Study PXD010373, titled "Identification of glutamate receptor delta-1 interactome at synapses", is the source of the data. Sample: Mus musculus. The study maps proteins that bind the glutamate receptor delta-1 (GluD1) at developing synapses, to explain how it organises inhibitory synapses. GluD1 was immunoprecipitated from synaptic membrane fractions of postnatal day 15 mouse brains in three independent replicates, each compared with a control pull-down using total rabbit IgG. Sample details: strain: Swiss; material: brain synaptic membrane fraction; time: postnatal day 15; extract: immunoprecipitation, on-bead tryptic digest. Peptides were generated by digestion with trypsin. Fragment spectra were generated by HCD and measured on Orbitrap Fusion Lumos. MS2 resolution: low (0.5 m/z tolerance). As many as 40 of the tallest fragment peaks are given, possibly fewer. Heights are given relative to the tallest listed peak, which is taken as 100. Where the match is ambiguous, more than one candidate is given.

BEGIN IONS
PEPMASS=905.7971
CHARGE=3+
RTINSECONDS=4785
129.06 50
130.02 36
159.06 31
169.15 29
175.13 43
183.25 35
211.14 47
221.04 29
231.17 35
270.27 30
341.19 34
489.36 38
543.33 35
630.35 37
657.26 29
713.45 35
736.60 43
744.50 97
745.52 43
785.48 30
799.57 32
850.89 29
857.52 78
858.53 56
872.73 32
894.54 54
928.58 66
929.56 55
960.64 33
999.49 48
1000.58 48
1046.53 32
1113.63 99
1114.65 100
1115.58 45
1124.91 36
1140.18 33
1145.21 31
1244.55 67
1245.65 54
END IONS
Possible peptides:
1. SDTNAAISKEQVNLMNAAINELNVR | 90%
Modified residues: none; Mass error: +1.4 ppm; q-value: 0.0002; From protein: A-kinase anchor protein 9 (Akap9, Q70FJ1)
Identified fragments: y10+ = 1113.63, y6+ = 744.50, y7+ = 857.52, y11+ or b12+ = 1244.55, y8+ = 928.58, b17++ = 894.54, y9+ = 999.49, y1+ = 175.13, y13++ or b14++ = 736.60, y6+ isotope = 745.52, b5+ = 489.36, y5+ = 630.35, b16-NH3++ = 850.89